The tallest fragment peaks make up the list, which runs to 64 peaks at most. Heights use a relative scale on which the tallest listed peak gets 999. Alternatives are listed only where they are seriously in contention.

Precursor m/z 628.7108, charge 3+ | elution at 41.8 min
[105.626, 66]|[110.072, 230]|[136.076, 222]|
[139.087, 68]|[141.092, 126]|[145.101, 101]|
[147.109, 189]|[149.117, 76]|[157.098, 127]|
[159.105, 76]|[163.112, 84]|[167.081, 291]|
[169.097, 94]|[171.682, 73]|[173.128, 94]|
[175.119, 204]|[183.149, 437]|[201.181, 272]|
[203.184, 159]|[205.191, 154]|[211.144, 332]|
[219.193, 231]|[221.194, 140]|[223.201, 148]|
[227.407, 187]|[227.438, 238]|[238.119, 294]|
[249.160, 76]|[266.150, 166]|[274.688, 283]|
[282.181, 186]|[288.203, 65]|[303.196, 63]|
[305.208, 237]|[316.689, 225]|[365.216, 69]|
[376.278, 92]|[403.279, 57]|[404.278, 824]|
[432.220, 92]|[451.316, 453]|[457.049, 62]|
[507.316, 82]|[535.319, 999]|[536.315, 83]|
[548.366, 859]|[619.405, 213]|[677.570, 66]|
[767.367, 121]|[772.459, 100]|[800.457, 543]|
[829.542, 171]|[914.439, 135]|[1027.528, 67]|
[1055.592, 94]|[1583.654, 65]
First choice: (itraq8)-VMPPAPSAPLAPK(itraq8) - secure, 99%
Modifications: an iTRAQ 8-plex tag on the N-terminus and an iTRAQ 8-plex tag on K13
Elemental formula: C73[13C]14H146N20[15N]2O21S
Calculated monoisotopic mass: 1883.1164 Da
Mass error: -3.1 ppm
Peptide ends: one end was not made by the enzyme
Order taken from the database: P3-A5, P6-A8, P9-L10
Marked peaks:
b2: 535.32
y2: 548.37
b1: 404.28
b5: 800.46
y1: 451.32
y2++: 274.69
y3: 619.41
internal-APL: 282.18
y5: 829.54
internal-PPA: 266.15
b8: 1055.59

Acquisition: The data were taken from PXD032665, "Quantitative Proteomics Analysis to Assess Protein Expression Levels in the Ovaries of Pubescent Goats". Species sampled: Capra hircus. Conditions of this sample: strain: Anhui white goat; material: ovary; itraq mix: prepubertal and pubertal ovaries. Protease used: trypsin. Which instrument? Q Exactive HF.